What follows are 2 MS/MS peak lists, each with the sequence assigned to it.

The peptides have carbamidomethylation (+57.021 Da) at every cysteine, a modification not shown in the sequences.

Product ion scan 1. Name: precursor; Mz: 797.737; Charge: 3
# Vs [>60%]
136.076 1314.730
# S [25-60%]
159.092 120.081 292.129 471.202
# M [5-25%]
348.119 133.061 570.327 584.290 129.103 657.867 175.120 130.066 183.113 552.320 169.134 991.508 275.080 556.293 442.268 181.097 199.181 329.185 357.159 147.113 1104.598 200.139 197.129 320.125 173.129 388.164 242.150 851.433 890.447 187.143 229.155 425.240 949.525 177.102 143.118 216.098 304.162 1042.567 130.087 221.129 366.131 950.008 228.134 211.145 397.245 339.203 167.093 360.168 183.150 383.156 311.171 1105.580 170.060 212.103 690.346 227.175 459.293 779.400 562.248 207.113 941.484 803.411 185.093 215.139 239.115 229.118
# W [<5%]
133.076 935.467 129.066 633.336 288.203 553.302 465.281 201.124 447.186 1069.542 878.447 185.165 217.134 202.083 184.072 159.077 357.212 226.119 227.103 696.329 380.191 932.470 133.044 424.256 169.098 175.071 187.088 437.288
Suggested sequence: DSYQPVCNIPIITSLKEEER, high, 99%
Chemical formula: C103H167N27O36S
Monoisotopic mass: 2390.1788 Da
Backbone bonds with an ion: 8 of 19
Fragment annotation:
ion	m/z
imm. C(cam)	133.044
imm. Y	136.076
a2	175.071
y1	175.120
y2	304.162
b3-H2O	348.119
int. PVC	357.159
b3	366.131
int. CNI	388.164
int. PVCN	471.202
y4	562.248
int. PVCNI	584.290
y11^2	657.867
y5	690.346
y8	991.508
y9	1104.598
y11	1314.730

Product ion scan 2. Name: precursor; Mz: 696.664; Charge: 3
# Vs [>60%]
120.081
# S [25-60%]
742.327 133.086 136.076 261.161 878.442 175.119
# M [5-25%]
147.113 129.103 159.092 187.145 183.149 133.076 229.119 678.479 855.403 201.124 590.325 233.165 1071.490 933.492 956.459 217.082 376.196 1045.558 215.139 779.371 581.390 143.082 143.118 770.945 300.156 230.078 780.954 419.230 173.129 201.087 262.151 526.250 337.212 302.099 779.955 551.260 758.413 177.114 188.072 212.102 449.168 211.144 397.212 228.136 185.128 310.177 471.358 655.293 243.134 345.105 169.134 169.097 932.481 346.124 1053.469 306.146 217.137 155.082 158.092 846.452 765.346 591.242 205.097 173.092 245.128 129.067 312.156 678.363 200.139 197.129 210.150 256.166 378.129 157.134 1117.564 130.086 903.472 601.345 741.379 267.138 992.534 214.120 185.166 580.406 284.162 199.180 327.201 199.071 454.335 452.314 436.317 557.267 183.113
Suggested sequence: AAFDDAIAELDTLSEESYK, high, 99%
Chemical formula: C91H138N20O36
Monoisotopic mass: 2086.9583 Da
Backbone bonds with an ion: 11 of 18
Fragment annotation:
ion	m/z
imm. F	120.081
y1-H2O	129.103
y1-NH3	130.086
imm. Y	136.076
b2	143.082
y1	147.113
int. AIA	256.166
int. DAI	300.156
int. DDA	302.099
y2	310.177
int. SEE	346.124
int. FDD	378.129
y3	397.212
int. AFDD	449.168
y4	526.250
b6	591.242
y5	655.293
y6	742.327
y7	855.403
y8	956.459
y9-H2O	1053.469
y9	1071.490

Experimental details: Organism of origin: Homo sapiens. Conditions of this sample: strain: MHCC97H; material: cells; genotype: overexpression of Myc-tagged TNFAIP1; treatment: anti-Myc co-immunoprecipitation; extract: anti-Myc pull-down, in-gel tryptic digest. The enzyme used for digestion was trypsin. The measurements used Q Exactive HF-X as the mass spectrometer and HCD for fragmentation.